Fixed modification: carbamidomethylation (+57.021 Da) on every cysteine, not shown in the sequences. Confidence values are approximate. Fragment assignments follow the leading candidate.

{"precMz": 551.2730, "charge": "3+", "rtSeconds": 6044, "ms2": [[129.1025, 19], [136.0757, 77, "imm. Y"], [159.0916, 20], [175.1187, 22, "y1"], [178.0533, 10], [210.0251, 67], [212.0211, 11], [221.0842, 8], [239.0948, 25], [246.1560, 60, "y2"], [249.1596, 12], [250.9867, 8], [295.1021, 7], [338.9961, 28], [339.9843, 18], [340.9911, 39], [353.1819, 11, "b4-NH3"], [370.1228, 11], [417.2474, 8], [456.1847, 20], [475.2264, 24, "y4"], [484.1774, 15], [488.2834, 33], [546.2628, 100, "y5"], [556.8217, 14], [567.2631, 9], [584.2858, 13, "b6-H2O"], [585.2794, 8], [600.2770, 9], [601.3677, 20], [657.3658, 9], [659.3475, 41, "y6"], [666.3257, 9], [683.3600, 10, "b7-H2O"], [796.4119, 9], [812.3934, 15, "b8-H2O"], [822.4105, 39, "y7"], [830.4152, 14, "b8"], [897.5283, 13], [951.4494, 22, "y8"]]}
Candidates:
1) QLAGMTVEYIANDAR	confident
Chemical formula: C70H114N20O24S
Precursor error: -3.9 ppm
Bond coverage: 7 of 14
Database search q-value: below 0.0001
Measured neutral mass: 1650.797 Da
Residues whose order the peaks leave open: Q1-V7, N12-D13

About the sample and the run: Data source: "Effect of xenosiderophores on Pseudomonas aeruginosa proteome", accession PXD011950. The specimen is from Pseudomonas aeruginosa PAO1. Recorded for this sample: strain: PAO1; material: cell lysate; medium: iron-starvation medium. Digestion was done with trypsin. The spectra were recorded on Q Exactive.